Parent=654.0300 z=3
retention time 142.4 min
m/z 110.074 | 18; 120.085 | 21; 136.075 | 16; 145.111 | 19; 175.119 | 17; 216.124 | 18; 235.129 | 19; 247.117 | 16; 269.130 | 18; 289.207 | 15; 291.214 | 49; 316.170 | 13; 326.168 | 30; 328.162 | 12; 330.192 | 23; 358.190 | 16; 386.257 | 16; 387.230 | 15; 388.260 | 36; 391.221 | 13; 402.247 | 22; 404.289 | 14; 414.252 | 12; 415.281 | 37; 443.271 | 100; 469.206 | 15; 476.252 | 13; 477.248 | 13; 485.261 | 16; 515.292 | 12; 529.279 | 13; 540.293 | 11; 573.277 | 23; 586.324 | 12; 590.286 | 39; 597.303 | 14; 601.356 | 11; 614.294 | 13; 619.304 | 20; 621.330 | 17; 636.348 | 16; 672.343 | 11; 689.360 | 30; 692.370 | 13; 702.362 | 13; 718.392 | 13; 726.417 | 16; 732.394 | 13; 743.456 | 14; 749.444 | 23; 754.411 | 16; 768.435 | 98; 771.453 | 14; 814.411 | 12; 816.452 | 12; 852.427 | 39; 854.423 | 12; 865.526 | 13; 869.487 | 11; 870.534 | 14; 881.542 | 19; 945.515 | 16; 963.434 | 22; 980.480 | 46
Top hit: [+144.1021]-ANLPLDLVQYVNTAER, 0.99
Elemental formula: C84[13C]3H142N23[15N]O27 | Calculated mass: 1959.0547 Da | Matched intensity: 39% | Order not fixed by the main ion series: A1-N2, P4-D6, L7-V8, T13-E15
Fragment assignments:
136.075  imm(Y)
145.111  whole tag
175.119  y1
330.192  b2
415.281  a3
443.271  b3
476.252  y4
590.286  y5
672.343  y6-NH3
689.360  y6
702.362  y12-NH3^2
768.435  b6
852.427  y7
963.434  y8-NH3
980.480  y8

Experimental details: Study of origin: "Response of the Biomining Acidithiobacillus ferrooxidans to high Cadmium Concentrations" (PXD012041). organism=Acidithiobacillus ferrooxidans ATCC 53993. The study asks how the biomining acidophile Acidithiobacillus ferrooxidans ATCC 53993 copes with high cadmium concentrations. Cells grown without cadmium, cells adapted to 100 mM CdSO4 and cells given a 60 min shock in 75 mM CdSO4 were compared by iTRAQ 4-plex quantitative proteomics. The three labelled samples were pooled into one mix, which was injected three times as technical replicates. Experimental condition: strain: ATCC 53993; material: cells; itraq mix: control (114), adapted to 100 mM CdSO4 (115), 60 min shock in 75 mM CdSO4 (116). Proteins were digested with trypsin. The spectra were recorded on TripleTOF 5600.